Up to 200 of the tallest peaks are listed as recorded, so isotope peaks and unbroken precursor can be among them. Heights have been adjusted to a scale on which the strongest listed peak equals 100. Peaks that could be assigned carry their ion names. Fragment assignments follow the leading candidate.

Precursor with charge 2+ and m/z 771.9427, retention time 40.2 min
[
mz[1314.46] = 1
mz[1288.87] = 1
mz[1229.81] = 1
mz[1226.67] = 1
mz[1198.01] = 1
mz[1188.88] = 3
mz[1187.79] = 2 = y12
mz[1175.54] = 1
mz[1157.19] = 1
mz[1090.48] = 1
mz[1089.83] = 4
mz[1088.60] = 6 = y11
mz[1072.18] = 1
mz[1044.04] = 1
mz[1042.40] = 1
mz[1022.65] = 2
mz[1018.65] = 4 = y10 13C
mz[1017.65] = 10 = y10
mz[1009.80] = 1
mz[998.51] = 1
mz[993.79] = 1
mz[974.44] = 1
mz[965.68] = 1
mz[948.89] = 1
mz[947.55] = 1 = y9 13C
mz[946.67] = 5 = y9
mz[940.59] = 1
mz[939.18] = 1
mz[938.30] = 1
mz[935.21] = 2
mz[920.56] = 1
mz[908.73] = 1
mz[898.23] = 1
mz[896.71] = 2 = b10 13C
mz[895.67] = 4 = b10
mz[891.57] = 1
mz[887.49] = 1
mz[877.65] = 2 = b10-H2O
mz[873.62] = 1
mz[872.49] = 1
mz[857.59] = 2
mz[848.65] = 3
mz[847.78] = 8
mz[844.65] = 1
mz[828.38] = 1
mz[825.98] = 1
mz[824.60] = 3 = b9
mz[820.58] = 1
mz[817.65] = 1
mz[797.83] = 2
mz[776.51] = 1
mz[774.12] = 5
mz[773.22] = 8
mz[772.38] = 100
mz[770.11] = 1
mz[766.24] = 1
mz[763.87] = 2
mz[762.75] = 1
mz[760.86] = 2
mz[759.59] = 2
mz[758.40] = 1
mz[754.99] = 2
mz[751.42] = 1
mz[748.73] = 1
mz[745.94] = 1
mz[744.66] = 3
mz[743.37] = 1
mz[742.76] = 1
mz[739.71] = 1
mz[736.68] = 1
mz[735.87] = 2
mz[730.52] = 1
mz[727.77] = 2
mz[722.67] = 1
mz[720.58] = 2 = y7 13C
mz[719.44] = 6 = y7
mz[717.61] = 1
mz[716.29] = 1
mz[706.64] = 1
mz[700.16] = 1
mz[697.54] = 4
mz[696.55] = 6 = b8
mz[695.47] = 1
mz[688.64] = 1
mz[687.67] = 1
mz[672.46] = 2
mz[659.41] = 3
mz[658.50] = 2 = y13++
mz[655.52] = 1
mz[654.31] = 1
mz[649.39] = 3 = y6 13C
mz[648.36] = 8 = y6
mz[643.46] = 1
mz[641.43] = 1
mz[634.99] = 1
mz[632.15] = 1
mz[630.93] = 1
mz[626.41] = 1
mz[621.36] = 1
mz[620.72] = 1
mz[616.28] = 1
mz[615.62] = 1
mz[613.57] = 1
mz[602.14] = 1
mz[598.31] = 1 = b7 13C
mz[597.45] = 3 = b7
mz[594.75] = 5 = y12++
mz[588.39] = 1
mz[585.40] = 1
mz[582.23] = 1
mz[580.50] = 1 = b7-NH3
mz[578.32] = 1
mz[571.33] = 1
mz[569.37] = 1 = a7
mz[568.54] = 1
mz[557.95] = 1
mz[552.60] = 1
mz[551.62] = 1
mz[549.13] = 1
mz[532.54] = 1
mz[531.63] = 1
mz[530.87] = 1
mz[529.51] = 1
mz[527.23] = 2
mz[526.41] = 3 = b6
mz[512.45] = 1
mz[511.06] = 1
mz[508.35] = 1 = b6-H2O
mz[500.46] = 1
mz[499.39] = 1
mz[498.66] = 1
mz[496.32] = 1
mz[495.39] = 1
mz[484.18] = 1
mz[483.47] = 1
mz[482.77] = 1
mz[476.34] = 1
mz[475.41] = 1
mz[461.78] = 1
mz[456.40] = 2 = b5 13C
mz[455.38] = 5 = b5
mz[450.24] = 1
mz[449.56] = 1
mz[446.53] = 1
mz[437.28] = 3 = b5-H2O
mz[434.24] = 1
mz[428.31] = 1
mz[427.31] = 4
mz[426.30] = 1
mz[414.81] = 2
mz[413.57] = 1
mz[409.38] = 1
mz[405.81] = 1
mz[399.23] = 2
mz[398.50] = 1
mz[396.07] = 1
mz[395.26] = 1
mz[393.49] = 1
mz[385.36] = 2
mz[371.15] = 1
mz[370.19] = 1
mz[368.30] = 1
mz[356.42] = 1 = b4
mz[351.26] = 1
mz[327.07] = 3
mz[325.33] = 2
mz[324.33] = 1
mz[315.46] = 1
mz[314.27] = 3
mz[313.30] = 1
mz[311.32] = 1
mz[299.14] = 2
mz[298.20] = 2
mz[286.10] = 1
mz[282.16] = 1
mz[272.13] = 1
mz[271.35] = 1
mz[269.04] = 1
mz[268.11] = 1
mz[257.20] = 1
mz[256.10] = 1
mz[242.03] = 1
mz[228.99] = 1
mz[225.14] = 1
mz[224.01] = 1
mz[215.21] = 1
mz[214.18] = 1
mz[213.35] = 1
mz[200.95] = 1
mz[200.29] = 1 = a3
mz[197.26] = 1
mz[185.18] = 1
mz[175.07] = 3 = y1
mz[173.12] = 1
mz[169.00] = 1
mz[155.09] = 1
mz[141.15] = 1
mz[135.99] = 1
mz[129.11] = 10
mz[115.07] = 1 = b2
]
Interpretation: GGLKVAAVKAPGFGDR
How sure: 99%
Other candidates: -
PTMs: none
Chemical formula: C69H115N21O19
Calculated monoisotopic mass: 1541.8678 Da
Precursor mass error: +2.0 ppm
Intensity explained: 24%
Bond coverage: 10 of 15
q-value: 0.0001
Stretches of unproven order: P11-D15

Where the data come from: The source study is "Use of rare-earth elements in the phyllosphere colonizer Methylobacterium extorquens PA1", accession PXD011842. In terms of species, the sample is from Methylorubrum extorquens PA1. Conditions of this sample: strain: PA1; material: bacterial cells. Proteins were proteolysed with trypsin. How were the spectra acquired? On Orbitrap Fusion, using HCD. Low-resolution MS/MS; allow 0.5 m/z on fragment masses.